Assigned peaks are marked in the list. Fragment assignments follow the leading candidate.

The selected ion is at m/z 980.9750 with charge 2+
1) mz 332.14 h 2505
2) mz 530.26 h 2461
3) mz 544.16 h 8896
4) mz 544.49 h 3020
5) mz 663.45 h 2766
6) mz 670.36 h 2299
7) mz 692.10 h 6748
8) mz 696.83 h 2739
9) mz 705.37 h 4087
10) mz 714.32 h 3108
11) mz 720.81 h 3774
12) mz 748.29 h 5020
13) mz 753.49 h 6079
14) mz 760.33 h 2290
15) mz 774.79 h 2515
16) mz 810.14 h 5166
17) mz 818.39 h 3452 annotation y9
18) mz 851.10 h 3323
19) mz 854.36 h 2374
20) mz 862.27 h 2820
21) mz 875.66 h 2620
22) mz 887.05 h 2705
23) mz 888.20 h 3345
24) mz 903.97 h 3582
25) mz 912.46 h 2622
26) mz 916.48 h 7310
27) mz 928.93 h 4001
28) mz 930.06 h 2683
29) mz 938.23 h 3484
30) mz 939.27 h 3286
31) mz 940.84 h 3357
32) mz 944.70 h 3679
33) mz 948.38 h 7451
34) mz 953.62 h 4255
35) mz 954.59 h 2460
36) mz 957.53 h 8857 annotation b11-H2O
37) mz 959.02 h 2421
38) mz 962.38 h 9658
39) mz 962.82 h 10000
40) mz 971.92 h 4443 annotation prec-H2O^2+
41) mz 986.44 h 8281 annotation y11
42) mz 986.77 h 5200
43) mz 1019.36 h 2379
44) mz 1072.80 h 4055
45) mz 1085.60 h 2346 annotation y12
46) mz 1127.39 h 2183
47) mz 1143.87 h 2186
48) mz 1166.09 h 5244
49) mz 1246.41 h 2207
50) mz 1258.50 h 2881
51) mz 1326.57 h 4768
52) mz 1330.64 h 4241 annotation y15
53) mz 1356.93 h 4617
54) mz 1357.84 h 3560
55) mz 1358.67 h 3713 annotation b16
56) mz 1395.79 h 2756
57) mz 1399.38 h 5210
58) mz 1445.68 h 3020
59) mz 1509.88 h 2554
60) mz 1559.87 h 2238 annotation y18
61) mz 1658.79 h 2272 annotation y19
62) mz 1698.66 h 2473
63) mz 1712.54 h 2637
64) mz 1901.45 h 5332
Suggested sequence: SNTVASATGSVPASAGLNGDGK
ID confidence: very likely
Mods: none
Molecular formula: C79H133N25O33
Theoretical neutral mass: 1959.9498 Da
Error: -7.3 ppm
Share of listed intensity explained: 16%
Backbone bonds with an ion: 7 of 21
From protein: WD repeat-containing protein 60 (AB1Y20_009403, A0AB34K218)
Location: 454-475
Observed mass: 1959.935 Da
Residues whose order the peaks leave open: S1-T3, A5-A7, T8-S10, P12-A13, S14-G16, L17-K22

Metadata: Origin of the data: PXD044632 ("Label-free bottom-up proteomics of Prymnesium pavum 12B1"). Sample from Prymnesium parvum. Sample conditions: strain: 12B1; material: lyophilized cell pellet; extract: tryptic peptides (urea/SDS lysate). The protein sample was treated with trypsin for digestion. The peptide ions were fragmented by CID; the mass spectrometer was Orbitrap Fusion. Fragments were measured at unit resolution, so match them within 0.5 m/z.